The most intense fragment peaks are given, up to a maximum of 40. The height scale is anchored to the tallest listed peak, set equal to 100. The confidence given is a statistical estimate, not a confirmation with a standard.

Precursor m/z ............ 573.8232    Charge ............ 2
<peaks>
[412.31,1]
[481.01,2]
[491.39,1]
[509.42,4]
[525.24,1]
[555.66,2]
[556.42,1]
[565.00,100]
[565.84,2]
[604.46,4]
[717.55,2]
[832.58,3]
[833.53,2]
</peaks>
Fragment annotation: y10++ 509.42, precursor-H2O++ 565.00, y6 604.46, y8 832.58, y8 13C 833.53
Possible peptides:
1. EGKDILTTAAK, 99%
Mods: none
Intensity explained: 89%
Cleavages seen: 3 of 10
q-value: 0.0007
Precursor neutral mass: 1145.632 Da
Order taken from the database: G2-K3, D4-I5, L6-K11

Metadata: Species in the dataset: Bathymodiolus thermophilus and Bathymodiolus azoricus. Recorded for this sample: material: gill tissue. Digestion of the proteins employed trypsin. Low-resolution MS/MS; allow 0.5 m/z on fragment masses.